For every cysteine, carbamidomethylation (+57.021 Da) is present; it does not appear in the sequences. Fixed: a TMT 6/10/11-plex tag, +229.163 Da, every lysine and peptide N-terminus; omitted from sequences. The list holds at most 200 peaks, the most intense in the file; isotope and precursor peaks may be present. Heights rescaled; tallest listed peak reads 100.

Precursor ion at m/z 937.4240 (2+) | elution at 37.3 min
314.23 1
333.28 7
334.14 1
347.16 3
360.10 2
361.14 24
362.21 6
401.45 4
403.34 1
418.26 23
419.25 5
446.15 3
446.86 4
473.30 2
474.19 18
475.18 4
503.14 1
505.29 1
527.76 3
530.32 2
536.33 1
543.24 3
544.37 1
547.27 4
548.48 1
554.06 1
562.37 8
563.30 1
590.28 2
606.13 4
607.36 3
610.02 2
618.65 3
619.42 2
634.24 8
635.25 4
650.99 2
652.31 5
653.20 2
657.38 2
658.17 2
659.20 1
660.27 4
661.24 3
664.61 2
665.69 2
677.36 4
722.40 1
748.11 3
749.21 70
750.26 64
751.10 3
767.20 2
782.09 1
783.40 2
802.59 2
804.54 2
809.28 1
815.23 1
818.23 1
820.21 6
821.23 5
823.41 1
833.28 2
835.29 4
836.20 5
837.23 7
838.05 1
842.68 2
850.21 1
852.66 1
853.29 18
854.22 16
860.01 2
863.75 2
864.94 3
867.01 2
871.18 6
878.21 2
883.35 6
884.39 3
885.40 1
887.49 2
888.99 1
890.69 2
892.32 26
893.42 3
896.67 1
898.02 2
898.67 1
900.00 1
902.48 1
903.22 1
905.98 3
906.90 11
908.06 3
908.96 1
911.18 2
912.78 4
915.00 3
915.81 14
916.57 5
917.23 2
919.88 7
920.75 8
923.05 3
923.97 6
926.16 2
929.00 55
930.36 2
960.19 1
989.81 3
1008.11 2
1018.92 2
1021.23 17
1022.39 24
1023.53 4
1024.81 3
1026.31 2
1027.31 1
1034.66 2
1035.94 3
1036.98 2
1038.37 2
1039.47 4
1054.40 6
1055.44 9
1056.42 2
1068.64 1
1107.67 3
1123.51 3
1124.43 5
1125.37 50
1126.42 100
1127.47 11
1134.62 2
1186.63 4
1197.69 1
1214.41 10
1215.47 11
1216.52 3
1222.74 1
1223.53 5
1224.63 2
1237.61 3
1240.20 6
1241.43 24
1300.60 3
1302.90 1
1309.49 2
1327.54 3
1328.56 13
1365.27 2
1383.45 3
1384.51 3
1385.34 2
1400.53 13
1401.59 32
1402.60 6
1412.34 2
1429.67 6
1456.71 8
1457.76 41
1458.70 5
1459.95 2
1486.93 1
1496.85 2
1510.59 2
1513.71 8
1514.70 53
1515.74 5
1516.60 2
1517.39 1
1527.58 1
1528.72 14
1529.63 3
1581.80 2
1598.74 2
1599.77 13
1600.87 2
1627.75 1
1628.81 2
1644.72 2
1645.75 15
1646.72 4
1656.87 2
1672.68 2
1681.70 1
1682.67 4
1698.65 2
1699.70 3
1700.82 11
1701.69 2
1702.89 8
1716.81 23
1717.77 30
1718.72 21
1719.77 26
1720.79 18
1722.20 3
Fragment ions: 347.16 [y_3 +ATR], 418.26 [y_4 +A], 547.27 [y_5 +E], 660.27 [y_6 +I], 1038.37 [y_8 +W(+31.99)C], 1125.37 [y_9 +S], 1400.53 [y_11 +CD], 361.14 [b_1 +M], 474.19 [b_2 +L], 634.24 [b_3 +C], 749.21 [b_4 +D], 836.20 [b_5 +S], 1054.40 [b_6 +W(+31.99)], 1214.41 [b_7 +C], 1327.54 [b_8 +I], 1598.74 [b_11 +EAA], 1699.70 [b_12 +T], 1383.45 [y_11-NH3], 446.15 [a_2], 362.21 [b_1 iso1], 419.25 [y_4 iso1], 475.18 [b_2 iso1], 635.25 [b_3 iso1]
Best hit: MLCDSW(+31.99)CIEAATR
Probability correct: 0.90
Modified residues: dioxidation on W6; Elemental formula: C74[13C]4H125N20[15N]O26S3; Precursor error: -2.0 ppm; Share of listed intensity explained: 20%; Bond coverage: 12 of 12; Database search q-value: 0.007; Species: Mus musculus; Residues whose order the peaks leave open: none

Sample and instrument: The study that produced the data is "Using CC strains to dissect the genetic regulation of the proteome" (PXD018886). Species of origin: Mus musculus. Protein cleavage by trypsin. MS instrument: Orbitrap Fusion Lumos | fragmentation: CID. Fragment m/z values are accurate only to about 0.5.